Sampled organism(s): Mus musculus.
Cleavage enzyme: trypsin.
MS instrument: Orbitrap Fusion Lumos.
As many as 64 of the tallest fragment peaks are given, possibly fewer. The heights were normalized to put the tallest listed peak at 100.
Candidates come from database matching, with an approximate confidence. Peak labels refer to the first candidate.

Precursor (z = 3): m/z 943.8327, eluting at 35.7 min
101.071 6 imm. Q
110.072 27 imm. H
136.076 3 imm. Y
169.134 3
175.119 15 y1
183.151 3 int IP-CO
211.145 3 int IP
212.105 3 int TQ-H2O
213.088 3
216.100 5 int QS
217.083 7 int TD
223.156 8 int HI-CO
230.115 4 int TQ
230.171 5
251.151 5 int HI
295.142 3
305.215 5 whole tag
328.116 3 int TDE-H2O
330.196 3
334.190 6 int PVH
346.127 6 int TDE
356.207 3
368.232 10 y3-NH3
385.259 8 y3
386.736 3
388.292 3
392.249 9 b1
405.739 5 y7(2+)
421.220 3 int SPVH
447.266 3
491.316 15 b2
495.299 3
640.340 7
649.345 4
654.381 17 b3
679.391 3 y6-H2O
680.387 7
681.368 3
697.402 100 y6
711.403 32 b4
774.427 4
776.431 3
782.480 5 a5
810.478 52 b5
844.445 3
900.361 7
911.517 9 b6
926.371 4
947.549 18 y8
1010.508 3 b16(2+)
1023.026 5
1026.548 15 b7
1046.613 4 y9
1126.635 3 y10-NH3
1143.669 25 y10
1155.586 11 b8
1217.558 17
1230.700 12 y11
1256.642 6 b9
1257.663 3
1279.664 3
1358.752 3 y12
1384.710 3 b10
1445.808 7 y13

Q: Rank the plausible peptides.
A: (tmtpro)-SVYGVTDETQSQSPVHIPSQPIR (0.99)

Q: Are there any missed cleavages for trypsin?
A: Missed sites: 0.